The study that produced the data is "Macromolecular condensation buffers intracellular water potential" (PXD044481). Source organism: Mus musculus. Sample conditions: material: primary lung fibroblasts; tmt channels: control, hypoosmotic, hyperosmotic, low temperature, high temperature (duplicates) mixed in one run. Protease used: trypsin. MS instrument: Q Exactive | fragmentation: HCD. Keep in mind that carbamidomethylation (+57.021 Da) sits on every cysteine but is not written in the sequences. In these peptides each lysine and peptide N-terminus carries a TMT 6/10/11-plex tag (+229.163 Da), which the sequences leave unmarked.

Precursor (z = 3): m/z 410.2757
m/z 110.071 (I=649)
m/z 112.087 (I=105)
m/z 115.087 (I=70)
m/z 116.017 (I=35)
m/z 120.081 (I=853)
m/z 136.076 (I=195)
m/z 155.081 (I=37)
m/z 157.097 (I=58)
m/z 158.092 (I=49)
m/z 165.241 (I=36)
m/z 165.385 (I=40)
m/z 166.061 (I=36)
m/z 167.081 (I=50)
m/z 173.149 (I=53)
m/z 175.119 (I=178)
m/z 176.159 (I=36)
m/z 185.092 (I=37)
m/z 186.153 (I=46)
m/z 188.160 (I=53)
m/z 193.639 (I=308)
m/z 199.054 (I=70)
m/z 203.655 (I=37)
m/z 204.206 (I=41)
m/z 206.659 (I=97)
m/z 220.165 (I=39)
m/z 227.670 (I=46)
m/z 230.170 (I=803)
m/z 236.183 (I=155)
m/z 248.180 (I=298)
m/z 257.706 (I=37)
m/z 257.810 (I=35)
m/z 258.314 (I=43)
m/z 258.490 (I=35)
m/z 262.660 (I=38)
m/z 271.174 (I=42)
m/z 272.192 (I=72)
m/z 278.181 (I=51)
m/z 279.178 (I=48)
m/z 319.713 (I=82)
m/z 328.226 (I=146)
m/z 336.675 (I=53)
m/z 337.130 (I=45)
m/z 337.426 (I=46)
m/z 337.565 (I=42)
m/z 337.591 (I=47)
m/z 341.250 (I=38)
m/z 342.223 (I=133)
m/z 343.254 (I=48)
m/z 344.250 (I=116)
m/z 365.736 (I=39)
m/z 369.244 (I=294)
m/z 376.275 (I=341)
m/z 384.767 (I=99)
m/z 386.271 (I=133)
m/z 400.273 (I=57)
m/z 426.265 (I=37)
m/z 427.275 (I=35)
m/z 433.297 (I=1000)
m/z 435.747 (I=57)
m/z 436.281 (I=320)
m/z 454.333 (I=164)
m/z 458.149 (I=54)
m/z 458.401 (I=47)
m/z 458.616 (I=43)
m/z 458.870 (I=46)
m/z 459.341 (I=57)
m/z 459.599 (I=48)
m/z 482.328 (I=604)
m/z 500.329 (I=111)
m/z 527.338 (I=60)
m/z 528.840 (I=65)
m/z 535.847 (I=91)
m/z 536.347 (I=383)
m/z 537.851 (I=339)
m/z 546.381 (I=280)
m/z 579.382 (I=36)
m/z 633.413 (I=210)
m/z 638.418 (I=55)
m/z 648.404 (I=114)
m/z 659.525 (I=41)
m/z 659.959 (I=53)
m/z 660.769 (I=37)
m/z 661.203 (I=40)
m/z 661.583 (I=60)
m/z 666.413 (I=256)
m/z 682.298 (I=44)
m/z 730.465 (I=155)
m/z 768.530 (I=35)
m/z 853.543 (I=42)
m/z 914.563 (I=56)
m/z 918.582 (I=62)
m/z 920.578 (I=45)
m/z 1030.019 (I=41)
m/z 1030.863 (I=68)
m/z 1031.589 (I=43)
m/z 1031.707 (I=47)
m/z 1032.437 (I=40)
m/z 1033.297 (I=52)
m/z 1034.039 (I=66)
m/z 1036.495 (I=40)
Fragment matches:
376.275 → y1 +K
433.297 → y2 +G
546.381 → y3 +L
633.413 → y4 +S
730.465 → y5 +P
365.736 → y5(2+)
386.271 → b1 +R
193.639 → b1(2+)
342.223 → b4(2+) +LPS
853.543 → b6 +LG
427.275 → b6(2+)
482.328 → b2-NH3
579.382 → b3-NH3
666.413 → b4-NH3
112.087 → immonium R-NH3
230.170 → intact tag
Suggested sequence: RLPSLGK
Reliability: confident, 99%
Alternative assignments: none
Mods: only the fixed ones | Monoisotopic mass: 1227.8069 Da | Precursor mass error: -1.3 ppm | Explained intensity: 37% | Cleavages seen: 6 of 6 | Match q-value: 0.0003 | Protein match: Terminal uridylyltransferase 4 (Tut4, B2RX14) | Position in protein: 1191-1197 | Precursor neutral mass: 1227.805 Da | Order not fixed by the main ion series: none